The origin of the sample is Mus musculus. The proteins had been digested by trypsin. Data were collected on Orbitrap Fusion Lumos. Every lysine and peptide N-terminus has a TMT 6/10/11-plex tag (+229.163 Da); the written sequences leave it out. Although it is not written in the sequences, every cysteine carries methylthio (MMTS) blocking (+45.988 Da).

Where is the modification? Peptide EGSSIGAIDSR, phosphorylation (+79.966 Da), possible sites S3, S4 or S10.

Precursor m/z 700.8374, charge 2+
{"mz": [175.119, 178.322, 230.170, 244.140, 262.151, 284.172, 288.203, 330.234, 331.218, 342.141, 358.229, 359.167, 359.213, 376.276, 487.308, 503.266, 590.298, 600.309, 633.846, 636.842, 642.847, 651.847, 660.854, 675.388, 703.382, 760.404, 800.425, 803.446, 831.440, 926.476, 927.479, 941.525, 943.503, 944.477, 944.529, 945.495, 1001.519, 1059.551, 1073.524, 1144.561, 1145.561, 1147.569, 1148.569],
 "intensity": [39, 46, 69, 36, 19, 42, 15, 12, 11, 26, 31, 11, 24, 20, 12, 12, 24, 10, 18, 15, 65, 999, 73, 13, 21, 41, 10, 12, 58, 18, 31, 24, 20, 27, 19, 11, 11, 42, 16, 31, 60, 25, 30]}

The modification lies on S10, hence EGSSIGAIDS[+79.9663]R. The assignment to S10 agrees with b6 at 760.404, b7 at 831.440 and b9 at 1059.551, while the assignment to S4 does not. What is seen for b6 at 760.404, b7 at 831.440 and b9 at 1059.551 fits S10 and does not fit S3.

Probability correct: 99%
Fragment matches:
  175.119 y1
  359.213 b1
  503.266 b3
  590.298 b4
  703.382 b5
  760.404 b6
  831.440 b7
  944.529 b8
  1059.551 b9
  244.140 y2-H3PO4
  359.167 y3-H3PO4
  600.309 y6-H3PO4
  800.425 y8-H3PO4
  944.477 y10-H3PO4
  331.218 a1
  675.388 a5
  803.446 a7
  651.847 parent-H3PO4 2+
  230.170 cleaved tag